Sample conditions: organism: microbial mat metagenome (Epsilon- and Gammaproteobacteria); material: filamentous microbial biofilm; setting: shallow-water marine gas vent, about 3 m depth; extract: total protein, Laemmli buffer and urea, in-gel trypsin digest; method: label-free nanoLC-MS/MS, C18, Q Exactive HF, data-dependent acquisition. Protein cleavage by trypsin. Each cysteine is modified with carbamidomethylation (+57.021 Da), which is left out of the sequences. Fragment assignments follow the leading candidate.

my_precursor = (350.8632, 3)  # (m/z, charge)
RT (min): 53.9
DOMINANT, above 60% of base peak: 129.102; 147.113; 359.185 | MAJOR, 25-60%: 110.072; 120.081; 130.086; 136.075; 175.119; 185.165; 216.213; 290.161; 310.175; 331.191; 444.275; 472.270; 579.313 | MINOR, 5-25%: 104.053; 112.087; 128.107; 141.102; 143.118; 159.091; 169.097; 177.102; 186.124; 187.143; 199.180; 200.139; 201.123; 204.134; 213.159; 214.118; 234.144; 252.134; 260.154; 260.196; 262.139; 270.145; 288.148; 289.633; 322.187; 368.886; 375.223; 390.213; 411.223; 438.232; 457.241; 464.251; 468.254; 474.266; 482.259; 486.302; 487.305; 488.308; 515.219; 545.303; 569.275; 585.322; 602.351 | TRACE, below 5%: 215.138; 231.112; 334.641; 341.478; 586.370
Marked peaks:
immonium M 104.05
immonium R-NH3 112.09
y1-H2O 129.10
y1-NH3 130.09
immonium Y 136.08
int(PA-CO) 141.10
y1 147.11
int(PA) 169.10
int(PAT-H2O) 252.13
a2 260.15
int(PAT) 270.15
b2 288.15
y5++ 290.16
y2 310.18
a3 331.19
b3 359.19
y3 411.22
a4 444.28
y4-H2O 464.25
b4 472.27
y4 482.26
y5 579.31
Putative peptide: RMAIPATYK, probability 0.99
PTMs: none
Molecular formula: C47H79N13O12S
Bonds covered: 7 of 8
Residues the ladder does not order: R1-M2